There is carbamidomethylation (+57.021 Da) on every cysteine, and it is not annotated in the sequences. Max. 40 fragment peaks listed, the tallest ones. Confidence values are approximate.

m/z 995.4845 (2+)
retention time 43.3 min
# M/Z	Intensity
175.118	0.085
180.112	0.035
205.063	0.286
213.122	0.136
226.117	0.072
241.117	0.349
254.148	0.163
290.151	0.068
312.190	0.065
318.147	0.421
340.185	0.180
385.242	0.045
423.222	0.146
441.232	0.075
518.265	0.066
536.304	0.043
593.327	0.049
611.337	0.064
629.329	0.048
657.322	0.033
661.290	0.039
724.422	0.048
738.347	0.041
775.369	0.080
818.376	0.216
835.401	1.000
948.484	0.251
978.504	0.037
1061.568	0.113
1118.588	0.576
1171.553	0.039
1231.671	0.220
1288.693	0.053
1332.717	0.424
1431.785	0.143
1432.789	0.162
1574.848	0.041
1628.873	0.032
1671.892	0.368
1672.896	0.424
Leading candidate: unassigned
Precursor neutral mass: 1988.954 Da

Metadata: Sample: Flavobacterium johnsoniae UW101. Proteins were proteolysed with trypsin. Data acquired on Orbitrap Fusion Lumos.